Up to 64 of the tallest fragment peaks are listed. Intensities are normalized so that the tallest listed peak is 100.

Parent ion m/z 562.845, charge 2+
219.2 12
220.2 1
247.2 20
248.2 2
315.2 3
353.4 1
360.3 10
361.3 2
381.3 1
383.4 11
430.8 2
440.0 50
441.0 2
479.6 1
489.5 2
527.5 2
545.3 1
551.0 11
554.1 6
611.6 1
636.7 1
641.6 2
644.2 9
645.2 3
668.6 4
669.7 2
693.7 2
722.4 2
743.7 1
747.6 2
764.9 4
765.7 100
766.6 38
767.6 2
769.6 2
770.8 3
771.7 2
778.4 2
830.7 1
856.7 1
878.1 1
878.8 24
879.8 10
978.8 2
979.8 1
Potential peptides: {"FVLPGHLTLK": "almost certain"}
Modified residues: none | Calculated monoisotopic mass: 1123.6754 Da | Matched intensity: 80% | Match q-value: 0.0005 | Protein match: (S)-2-hydroxy-acid oxidase (SELMODRAFT_266585, D8QNN2) | Order taken from the database: F1-V2, G5-L9
Labelled peaks:
- y6, 668.6
- y7, 765.7
- y7(2+), 383.4
- y8, 878.8
- y8(2+), 440.0
- b2, 247.2
- b3, 360.3
- b9, 978.8
- a2, 219.2
- parent-H2O(2+), 554.1
- y6+i, 669.7
- y7+i, 766.6
- y8+i, 879.8
- b9+i, 979.8

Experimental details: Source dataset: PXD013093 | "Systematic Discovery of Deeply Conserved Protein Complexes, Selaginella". The sample analysed here came from Selaginella moellendorffii. Recorded for this sample: run type: fraction series; material: green tissue; extract: native protein extract, size exclusion chromatography; fraction: SEC fraction 23. Digestion enzyme: trypsin. What were the spectra measured on? Orbitrap Fusion Lumos. Fragments were measured at unit resolution, so match them within 0.5 m/z.